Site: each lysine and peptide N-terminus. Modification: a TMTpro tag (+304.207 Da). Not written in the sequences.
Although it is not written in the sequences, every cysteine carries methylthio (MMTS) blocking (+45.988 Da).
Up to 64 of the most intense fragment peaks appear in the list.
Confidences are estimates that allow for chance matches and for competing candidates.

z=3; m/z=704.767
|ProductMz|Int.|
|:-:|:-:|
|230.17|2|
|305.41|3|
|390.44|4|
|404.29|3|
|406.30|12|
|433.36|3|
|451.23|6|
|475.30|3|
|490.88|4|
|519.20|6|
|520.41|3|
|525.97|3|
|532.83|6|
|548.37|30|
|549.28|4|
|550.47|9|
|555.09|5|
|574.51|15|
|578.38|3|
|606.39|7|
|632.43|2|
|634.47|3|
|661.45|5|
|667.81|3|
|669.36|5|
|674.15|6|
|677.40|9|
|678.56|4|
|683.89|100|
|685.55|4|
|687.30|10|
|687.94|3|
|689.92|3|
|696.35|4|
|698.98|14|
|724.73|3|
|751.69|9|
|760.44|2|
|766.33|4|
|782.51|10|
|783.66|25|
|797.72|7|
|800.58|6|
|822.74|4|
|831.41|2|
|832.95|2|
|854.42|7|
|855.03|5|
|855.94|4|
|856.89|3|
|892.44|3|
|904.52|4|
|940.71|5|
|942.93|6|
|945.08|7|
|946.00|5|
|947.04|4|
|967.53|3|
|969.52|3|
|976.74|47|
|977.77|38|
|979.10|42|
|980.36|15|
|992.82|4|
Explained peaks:
ion	m/z
b1	404.29
y1	451.23
b2	519.20
y2	550.47
b3	632.43
p-H2O+++	698.98
y4	766.33
y10++	855.03
Suggested sequence: VDLKGPQTDVK, 90%
Theoretical neutral mass: 2111.2772 Da | Intensity explained: 8% | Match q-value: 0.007 | Protein match: Protein AHNAK2 (AHNAK2, Q8IVF2) | Protein positions: 1919-1929 | Measured neutral mass: 2111.279 Da

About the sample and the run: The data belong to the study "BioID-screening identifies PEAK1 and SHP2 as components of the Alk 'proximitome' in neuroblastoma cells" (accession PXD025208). Sample organism: Homo sapiens. Streptavidin pull-down of biotinylated proteins, on-bead LysC/trypsin digestion, TMTpro 16-plex labelling, high-pH reversed-phase fractionation into 5 fractions; nanoLC C18 on Orbitrap Fusion Lumos, SPS-MS3 reporter quantitation. Conditions of this sample: strain: neuroblastoma cell line expressing inducible ALK-BirA*; material: cells; extract: streptavidin pull-down of biotinylated proteins. The peptides result from digestion with trypsin. Note that the data were acquired on Orbitrap Fusion Lumos with CID fragmentation. Fragment m/z values are accurate only to about 0.5.